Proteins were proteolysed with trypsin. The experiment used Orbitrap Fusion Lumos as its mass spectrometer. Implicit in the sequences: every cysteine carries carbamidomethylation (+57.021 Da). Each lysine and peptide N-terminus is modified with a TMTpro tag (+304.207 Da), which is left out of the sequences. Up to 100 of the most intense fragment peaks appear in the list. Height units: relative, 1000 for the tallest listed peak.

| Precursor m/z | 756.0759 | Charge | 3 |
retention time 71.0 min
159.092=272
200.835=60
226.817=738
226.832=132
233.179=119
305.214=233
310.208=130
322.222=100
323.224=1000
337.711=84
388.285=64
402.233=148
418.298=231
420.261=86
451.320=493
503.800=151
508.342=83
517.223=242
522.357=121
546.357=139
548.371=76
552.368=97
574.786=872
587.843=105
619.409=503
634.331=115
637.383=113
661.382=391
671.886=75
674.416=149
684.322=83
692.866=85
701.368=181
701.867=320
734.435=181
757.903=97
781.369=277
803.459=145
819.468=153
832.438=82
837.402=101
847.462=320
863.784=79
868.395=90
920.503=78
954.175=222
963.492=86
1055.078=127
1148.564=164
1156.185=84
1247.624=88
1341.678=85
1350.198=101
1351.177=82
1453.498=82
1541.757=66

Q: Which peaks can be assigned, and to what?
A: 451.320 = y1; 522.357 = y2; 619.409 = y3; 310.208 = y3^2; 734.435 = y4; 418.298 = b1; 546.357 = b2; 674.416 = b3; 803.459 = b4; 963.492 = b5; 1148.564 = b7; 1247.624 = b8; 159.092 = Imm-W; 305.214 = whole tag

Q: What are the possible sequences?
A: LQQECNAVVWDPAK
Confidence: confident, 99%
Runners-up: -

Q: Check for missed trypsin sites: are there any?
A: There are none.

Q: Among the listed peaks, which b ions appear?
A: b1, b2, b3, b4, b5, b7 and b8.

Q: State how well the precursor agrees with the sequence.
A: The computed m/z is 756.0764; the error is therefore -0.6 ppm.

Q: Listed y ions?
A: y1, y2, y3 and y4.